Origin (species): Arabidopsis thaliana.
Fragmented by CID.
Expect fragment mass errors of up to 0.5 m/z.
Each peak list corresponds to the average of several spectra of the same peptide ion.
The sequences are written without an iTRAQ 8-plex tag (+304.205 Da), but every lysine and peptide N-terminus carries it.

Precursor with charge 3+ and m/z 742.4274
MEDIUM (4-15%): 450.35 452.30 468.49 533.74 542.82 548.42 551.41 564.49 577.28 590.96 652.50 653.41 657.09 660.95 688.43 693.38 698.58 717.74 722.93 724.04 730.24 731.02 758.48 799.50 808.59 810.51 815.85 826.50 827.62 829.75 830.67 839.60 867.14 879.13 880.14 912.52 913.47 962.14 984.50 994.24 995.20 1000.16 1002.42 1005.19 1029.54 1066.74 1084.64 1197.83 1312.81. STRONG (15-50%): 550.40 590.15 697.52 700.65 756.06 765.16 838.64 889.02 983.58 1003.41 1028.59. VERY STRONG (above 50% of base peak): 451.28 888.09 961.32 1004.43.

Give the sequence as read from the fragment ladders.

Given a precursor m/z of 742.4274 and a charge of 3+, the neutral mass equals 2224.260 Da.

y series (read from the C-terminus; start 19.018, water plus a proton):
y1 451.28: +432.26 = K(+304.21)
y2 550.40: +99.12 = V
y3 697.52: +147.12 = F
y4 826.50: +128.98 = E
y6 1028.59: +202.09 = perhaps A + M, or C + V, or D + S, or T + T (order unknown)
From: last y ion; to: whole peptide (MH+); difference: 1196.68 = an open gap

b series read N-terminus first; origin at a proton (1.007):
b(n) 652.50: +651.49 = an open gap
b(n) 799.50: +147.00 = F
b(n) 912.52: +113.02 = L/I
b(n) 983.58: +71.06 = A
b(n) 1084.64: +101.06 = T
b(n) 1197.83: +113.19 = L/I
b(n) 1312.81: +114.98 = D

Between the cleavages of b 1312.81 and y 826.50, by the precursor mass: 86.96 = S

So far the sequence reads [gap 651.49]FLATLDSEFVK, with masses in place of the unread parts. Read L as L or I.

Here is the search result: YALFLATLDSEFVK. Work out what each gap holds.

(itraq8)-YAL weighs 651.390, for the gap of 651.49.
The peptide's calculated mass is 2224.260 Da.

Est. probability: 0.99
Peak assignments: 451.28 y1, 888.09 b13 2+, 838.64 b12 2+, 550.40 y2, 697.52 y3, 756.06 b11-H2O 2+, 765.16 b11 2+, 983.58 b6, 700.65 b10 2+, 1028.59 y6, 829.75 b12-H2O 2+, 912.52 b5, 799.50 b4, 652.50 b3, 698.58 y3 iso1, 657.09 b9 2+, 1197.83 b8, 1029.54 y6 iso1, 542.82 b7 2+, 533.74 b7-H2O 2+, 1084.64 b7, 452.30 y1 iso1, 984.50 b6 iso1, 826.50 y4, 653.41 b3 iso1, 879.13 b13-H2O 2+, 551.41 y2 iso1, 1312.81 b9, 808.59 y4-H2O